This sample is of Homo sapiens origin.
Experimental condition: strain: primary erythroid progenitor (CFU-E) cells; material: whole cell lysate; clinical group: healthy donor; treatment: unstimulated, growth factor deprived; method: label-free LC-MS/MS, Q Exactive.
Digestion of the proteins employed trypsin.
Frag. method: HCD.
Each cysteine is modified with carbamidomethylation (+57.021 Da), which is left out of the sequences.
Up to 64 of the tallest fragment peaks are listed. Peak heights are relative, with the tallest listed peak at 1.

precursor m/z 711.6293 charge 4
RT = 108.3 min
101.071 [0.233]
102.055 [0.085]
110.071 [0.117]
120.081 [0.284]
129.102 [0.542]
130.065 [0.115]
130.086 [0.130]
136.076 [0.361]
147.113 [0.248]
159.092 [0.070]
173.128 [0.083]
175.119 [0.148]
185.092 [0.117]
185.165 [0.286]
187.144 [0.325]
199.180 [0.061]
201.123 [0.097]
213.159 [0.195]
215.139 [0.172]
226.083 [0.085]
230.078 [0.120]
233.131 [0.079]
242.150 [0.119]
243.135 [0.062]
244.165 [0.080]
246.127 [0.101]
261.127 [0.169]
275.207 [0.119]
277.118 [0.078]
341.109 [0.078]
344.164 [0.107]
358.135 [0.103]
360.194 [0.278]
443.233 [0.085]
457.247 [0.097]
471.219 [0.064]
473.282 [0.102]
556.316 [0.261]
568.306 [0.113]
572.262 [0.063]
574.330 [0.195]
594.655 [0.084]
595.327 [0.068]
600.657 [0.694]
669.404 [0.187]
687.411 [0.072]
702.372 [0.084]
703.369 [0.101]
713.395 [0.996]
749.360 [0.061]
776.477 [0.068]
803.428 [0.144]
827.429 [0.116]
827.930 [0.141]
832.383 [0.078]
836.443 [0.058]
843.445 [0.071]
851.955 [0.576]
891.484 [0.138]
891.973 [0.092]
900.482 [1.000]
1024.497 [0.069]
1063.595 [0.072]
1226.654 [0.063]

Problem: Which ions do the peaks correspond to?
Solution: y1 (147.113), y2 (275.207), y6 (776.477), y12²⁺ (703.369), y14²⁺ (803.428), y15²⁺ (851.955), y15³⁺ (568.306), y16²⁺ (900.482), y16³⁺ (600.657), b2 (213.159), b3 (360.194), b4 (473.282), b5 (574.330), b6 (687.411), y1-H2O (129.102), y1-NH3 (130.086), y15-NH3²⁺ (843.445), y16-NH3²⁺ (891.973), b5-H2O (556.316), b6-H2O (669.404), a2 (185.165), int SL-CO (173.128), int PS (185.092), int LT-CO (187.144), int SL (201.123), int LT (215.139), int ND (230.078), int LM(+15.99)-CO (233.131), int LQ (242.150), int LE (243.135), int LM(+15.99) (261.127), int QND (358.135), int LQND (471.219), Imm-Q (101.071), Imm-E (102.055)

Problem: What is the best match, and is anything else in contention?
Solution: {"VLM(+15.99)LTLQNDPPSLETGVQDKEMLKK": 0.99}

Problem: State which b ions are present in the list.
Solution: b2, b3, b4, b5 and b6.

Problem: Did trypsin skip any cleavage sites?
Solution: 2 left uncut: after K20 and K24.

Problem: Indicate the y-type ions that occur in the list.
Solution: y1, y2, y6, y12, y14, y15 and y16.